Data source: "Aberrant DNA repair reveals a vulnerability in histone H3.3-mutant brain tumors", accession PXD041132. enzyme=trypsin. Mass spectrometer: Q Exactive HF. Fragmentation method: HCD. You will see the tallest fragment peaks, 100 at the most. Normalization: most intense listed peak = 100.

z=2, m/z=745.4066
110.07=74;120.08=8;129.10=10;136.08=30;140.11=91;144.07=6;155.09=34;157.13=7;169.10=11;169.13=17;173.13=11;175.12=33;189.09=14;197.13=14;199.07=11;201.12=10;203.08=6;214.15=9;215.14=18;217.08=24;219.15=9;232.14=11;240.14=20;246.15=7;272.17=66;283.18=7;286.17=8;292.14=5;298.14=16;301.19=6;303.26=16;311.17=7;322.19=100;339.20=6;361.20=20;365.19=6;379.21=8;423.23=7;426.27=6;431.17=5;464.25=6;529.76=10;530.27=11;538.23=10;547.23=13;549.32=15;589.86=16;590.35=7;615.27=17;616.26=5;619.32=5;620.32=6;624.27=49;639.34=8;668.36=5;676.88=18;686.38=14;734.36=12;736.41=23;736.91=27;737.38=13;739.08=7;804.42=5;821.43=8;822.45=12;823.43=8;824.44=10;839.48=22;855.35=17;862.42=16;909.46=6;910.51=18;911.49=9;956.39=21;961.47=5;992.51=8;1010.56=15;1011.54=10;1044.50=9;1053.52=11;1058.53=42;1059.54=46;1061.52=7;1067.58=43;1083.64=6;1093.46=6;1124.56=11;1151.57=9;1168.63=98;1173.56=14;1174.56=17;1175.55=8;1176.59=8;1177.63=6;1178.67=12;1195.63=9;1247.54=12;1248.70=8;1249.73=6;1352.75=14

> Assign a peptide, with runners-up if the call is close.
- HK[Propionyl]TGPNLHGLFGR | fairly confident

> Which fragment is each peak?
110.07	Imm-H
120.08	Imm-F
175.12	y1
232.14	y2
322.19	b2
361.20	y3-H2O
379.21	y3
423.23	b3
549.32	y5
668.36	y12-NH3(2+)
676.88	y12(2+)
686.38	y6
736.41	parent-H2O(2+)
736.91	parent-H2O(2+) isotope
1010.56	y9
1067.58	y10
1168.63	y11
1352.75	y12

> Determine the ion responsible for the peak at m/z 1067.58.
At m/z 1067.58 the ion is y10, which denotes the last 10 residues (GPNLHGLFGR), charge 1+.